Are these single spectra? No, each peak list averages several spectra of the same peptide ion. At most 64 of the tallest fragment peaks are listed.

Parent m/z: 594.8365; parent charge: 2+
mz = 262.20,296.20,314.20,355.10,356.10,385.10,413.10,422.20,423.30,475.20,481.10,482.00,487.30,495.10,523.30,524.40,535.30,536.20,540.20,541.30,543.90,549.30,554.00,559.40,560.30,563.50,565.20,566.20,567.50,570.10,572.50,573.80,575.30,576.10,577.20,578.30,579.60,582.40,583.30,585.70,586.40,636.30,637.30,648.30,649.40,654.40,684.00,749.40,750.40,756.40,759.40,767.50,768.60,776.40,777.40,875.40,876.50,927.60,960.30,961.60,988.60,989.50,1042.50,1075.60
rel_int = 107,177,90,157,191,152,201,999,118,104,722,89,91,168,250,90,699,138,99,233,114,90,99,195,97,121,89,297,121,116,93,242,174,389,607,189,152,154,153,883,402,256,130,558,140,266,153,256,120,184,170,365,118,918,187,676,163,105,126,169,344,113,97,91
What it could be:
* LSIVQLLC[+57.0215]DK: 0.99
Molecular formula: C52H93N13O16S | Matched intensity: 58% | Bond coverage: 9 of 9 | Protein match: Ankyrin repeat-containing protein C6C3.08 (SPAC6C3.08, Q10311) | Protein positions: 120-129 | Stretches of unproven order: none
Marked peaks: y2 262.20, b3-H2O 296.20, b3 314.20, y3 422.20, y3 13C 423.30, b5-H2O 523.30, b5-H2O 13C 524.40, y4 535.30, y4 13C 536.20, b5 541.30, parent-H2O++ 585.70, b6-H2O 636.30, b6-H2O 13C 637.30, y5 648.30, y5 13C 649.40, b6 654.40, b7-H2O 749.40, b7-H2O 13C 750.40, y6-NH3 759.40, b7 767.50, b7 13C 768.60, y6 776.40, y6 13C 777.40, y7 875.40, y7 13C 876.50, b8 927.60, y8 988.60, y8 13C 989.50, b9 1042.50, y9 1075.60

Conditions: The origin of the sample is Schizosaccharomyces pombe. Fragmentation was done with CID. The fragment scans are low resolution (about ±0.5 m/z).